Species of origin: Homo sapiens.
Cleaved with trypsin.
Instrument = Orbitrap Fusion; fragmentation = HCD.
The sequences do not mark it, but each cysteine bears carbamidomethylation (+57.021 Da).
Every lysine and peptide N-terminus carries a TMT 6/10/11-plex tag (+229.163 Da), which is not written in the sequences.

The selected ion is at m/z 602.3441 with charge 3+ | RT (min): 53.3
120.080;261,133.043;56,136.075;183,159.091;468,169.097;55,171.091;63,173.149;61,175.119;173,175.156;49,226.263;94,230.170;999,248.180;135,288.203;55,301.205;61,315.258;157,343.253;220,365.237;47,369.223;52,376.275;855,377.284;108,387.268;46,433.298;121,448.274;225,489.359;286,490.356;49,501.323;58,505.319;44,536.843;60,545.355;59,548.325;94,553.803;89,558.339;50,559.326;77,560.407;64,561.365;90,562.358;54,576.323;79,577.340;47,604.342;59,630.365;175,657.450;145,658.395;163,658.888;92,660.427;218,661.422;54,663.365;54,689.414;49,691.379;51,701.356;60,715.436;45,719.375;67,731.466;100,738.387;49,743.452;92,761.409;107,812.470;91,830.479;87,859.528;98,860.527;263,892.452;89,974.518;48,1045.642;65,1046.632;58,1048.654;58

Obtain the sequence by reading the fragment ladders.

The precursor m/z of 602.3441 at charge 3+ translates to a neutral mass of 1804.010 Da.

y series, read from the C-terminus, beginning at water plus a proton (19.018):
y1 376.275: +357.257 = K(+229.16)
y2 489.359: +113.084 = L/I
y(n) 660.427: +171.068 = possibly G + N
Beyond the last y ion, up to the whole peptide (MH+): 1144.59 = a stretch of undetermined residues

b ladder (N-terminus first), start = proton (1.007):
b(n) 559.326: +558.319 = a stretch of undetermined residues
b(n) 630.365: +71.039 = A
b(n) 743.452: +113.087 = L/I
b(n) 830.479: +87.027 = S

The complement of y 660.427 lies 315.12 from b 830.479: possibly E + W

Together the steps give (558.319 Da)ALS(315.12 Da)(171.068 Da)LK, with each open stretch written as its mass. Read L as L or I.

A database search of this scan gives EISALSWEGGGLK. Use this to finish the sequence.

558.319 = [TMT6plex]-EIS (calculated 558.322)
315.12 = WE (calculated 315.122)
171.068 = GGG (calculated 171.064)
Its calculated mass is 1804.014 Da, and the precursor gives 1804.010.

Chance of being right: 98%
Assignments:
mz,ion
230.170,whole tag
376.275,y1
159.091,Imm-W
489.359,y2
660.427,y5
630.365,b4
743.452,b5
812.470,b6-H2O
830.479,b6
559.326,b3